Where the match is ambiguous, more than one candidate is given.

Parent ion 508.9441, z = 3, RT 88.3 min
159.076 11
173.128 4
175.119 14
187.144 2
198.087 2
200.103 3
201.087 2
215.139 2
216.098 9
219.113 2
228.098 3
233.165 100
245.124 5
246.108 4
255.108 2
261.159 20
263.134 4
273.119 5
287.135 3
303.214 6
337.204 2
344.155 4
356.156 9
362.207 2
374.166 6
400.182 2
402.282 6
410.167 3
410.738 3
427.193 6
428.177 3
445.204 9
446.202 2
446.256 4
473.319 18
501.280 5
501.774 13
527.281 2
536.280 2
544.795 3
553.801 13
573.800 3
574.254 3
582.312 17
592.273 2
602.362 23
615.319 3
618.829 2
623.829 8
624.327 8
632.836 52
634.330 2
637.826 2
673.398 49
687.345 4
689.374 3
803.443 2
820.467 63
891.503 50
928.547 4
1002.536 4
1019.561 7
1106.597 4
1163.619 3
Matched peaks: y1 +R = 175.119 | y2 +K = 303.214 | y3 +V = 402.282 | y4 +A = 473.319 | y5 +E = 602.362 | y6 +A = 673.398 | y6++ = 337.204 | y7 +F = 820.467 | y7++ = 410.738 | y8 +A = 891.503 | y8++ = 446.256 | y9 +Q = 1019.561 | y10 +S = 1106.597 | y10++ = 553.801 | y11 +G = 1163.619 | y11++ = 582.312 | y12++ +T = 632.836 | y13++ +I = 689.374 | b2 +FI = 261.159 | b3 +T = 362.207 | y7-NH3 = 803.443 | y9-NH3 = 1002.536 | y9-H2O++ = 501.280 | y9-NH3++ = 501.774 | y10-H2O++ = 544.795 | y11-NH3++ = 573.800 | y12-H2O++ = 623.829 | y12-NH3++ = 624.327 | b7-H2O = 687.345 | a2 = 233.165 | int. TG = 159.076 | int. IT-CO = 187.144 | int. SQ-H2O = 198.087 | int. QA = 200.103 | int. AE = 201.087 | int. IT = 215.139 | int. SQ = 216.098 | int. AF = 219.113 | int. TGS-H2O = 228.098 | int. TGS = 246.108 | int. GSQ-H2O = 255.108 | int. GSQ = 273.119 | int. SQA = 287.135 | int. GSQA = 344.155 | int. TGSQ = 374.166
Candidate peptides:
- FITGSQAFAEAVKR (high, 99%)
Modifications: none | Monoisotopic mass: 1523.8096 Da | Intensity explained: 89% | Bonds covered: 13 of 13 | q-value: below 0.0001 | Protein: Ferredoxin oxidoreductase alpha subunit (forA2, O67229) | Location: 22-35 | Protein's organism: Aquifex aeolicus | Precursor neutral mass: 1523.810 Da | Residues the ladder does not order: none

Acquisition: Sample origin: Aquifex aeolicus. Protease used: trypsin. How were the spectra acquired? On Q Exactive, using HCD.